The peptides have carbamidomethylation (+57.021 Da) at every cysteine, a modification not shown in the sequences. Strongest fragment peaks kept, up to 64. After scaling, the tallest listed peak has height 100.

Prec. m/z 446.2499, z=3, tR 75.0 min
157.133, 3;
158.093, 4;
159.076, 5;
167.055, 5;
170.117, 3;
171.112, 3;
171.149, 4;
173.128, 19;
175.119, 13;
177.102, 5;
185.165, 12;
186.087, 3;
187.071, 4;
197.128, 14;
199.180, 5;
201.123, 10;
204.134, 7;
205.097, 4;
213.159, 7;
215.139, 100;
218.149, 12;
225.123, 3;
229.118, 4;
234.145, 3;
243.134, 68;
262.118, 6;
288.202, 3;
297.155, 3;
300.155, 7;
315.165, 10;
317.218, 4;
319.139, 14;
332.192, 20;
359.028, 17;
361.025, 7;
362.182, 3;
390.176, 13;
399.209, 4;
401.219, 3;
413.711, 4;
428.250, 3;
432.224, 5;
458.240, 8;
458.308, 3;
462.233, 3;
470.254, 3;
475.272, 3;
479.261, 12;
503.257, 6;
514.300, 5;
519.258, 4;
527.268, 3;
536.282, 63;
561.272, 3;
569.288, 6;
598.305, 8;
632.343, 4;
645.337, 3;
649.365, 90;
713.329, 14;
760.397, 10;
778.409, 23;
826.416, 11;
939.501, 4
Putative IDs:
* GILNLIHSDAQR (0.90)
Modified residues: none | Error: +1.5 ppm | Matched intensity: 7% | Cleavages seen: 5 of 11 | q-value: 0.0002 | Species: Ruegeria pomeroyi | Measured neutral mass: 1335.728 Da | Order taken from the database: G1-I2, L3-N4, H7-Q11
Ions assigned:
157.133, 3 [?];
158.093, 4 [y1-NH3];
159.076, 5 [?];
167.055, 5 [?];
170.117, 3 [?];
171.112, 3 [b2];
171.149, 4 [?];
173.128, 19 [?];
175.119, 13 [y1];
177.102, 5 [?];
185.165, 12 [?];
186.087, 3 [?];
187.071, 4 [?];
197.128, 14 [?];
199.180, 5 [?];
201.123, 10 [?];
204.134, 7 [?];
205.097, 4 [?];
213.159, 7 [?];
215.139, 100 [?];
218.149, 12 [?];
225.123, 3 [?];
229.118, 4 [?];
234.145, 3 [?];
243.134, 68 [?];
262.118, 6 [?];
288.202, 3 [?];
297.155, 3 [?];
300.155, 7 [?];
315.165, 10 [?];
317.218, 4 [?];
319.139, 14 [?];
332.192, 20 [?];
359.028, 17 [?];
361.025, 7 [?];
362.182, 3 [?];
390.176, 13 [?];
399.209, 4 [?];
401.219, 3 [?];
413.711, 4 [y7++];
428.250, 3 [?];
432.224, 5 [?];
458.240, 8 [?];
458.308, 3 [?];
462.233, 3 [?];
470.254, 3 [y8++];
475.272, 3 [?];
479.261, 12 [?];
503.257, 6 [?];
514.300, 5 [?];
519.258, 4 [?];
527.268, 3 [?];
536.282, 63 [?];
561.272, 3 [?];
569.288, 6 [?];
598.305, 8 [?];
632.343, 4 [?];
645.337, 3 [?];
649.365, 90 [?];
713.329, 14 [y6];
760.397, 10 [?];
778.409, 23 [?];
826.416, 11 [y7];
939.501, 4 [y8]
Another precursor seems to contribute: LEIGFNAK, 2+, precursor 446.25. Ions: 218.149 y2, 243.134 b2, 332.192 y3, 479.261 y4, 536.282 y5, 649.365 y6, 778.409 y7

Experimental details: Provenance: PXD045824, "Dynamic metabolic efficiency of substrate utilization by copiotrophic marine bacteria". Species listed for the study: Alteromonas macleodii and Ruegeria pomeroyi DSS-3. Recorded for this sample: strain: DSS-3; material: cells; medium: acetate. Cleaved with trypsin. MS instrument: Orbitrap Fusion.